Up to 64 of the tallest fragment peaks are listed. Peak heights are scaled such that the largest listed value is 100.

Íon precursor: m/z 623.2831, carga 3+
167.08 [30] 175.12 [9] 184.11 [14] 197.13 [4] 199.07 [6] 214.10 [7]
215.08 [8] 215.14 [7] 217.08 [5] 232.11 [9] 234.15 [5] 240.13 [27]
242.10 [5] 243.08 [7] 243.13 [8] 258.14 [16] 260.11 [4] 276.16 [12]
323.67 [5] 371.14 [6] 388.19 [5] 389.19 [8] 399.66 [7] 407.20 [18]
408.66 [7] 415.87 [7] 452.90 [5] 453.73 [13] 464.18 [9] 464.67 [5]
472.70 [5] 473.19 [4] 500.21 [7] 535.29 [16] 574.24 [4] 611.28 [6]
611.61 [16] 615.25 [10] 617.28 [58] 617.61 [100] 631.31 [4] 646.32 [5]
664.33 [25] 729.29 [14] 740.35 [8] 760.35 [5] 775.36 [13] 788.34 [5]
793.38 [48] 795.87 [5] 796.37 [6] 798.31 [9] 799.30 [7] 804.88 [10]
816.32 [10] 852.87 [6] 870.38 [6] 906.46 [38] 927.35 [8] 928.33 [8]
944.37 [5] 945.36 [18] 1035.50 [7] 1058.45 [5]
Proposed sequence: QMEKDNSELEEKMEK - 99%
Mods: none | Elemental formula: C75H126N20O31S2 | Bonds covered: 9 of 14 | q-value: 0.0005 | Taxon: Homo sapiens | Measured neutral mass: 1866.827 Da | Order taken from the database: Q1-M2, K4-S7, E14-K15
Identified fragments:
  276.16 y2
  407.20 y3
  535.29 y4
  664.33 y5
  793.38 y6
  906.46 y7
  453.73 y7^2
  1035.50 y8
  740.35 y12^2
  804.88 y13^2
  260.11 b2
  258.14 y2-H2O
  389.19 y3-H2O
  646.32 y5-H2O
  323.67 y5-H2O^2
  775.36 y6-H2O
  388.19 y6-H2O^2
  795.87 y13-H2O^2
  796.37 y13-NH3^2
  242.10 b2-H2O
  243.08 b2-NH3
  371.14 b3-H2O
  500.21 b4-NH3
  615.25 b5-NH3
  729.29 b6-NH3
  816.32 b7-NH3
  408.66 b7-NH3^2
  944.37 b8-H2O
  945.36 b8-NH3
  472.70 b8-H2O^2
  1058.45 b9-NH3
  788.34 b13-NH3^2
  852.87 b14-NH3^2
  232.11 a2
  617.28 precursor-H2O^3
  617.61 precursor-NH3^3
  199.07 int. SE-H2O
  215.14 int. EL-CO
  217.08 int. SE
  243.13 int. EL

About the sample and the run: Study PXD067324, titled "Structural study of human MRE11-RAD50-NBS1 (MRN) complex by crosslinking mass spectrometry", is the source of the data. Sample origin: Homo sapiens. The digest was prepared with trypsin. The data come from Orbitrap Exploris 480. The software merged each recognised isotope cluster into one peak at charge 1.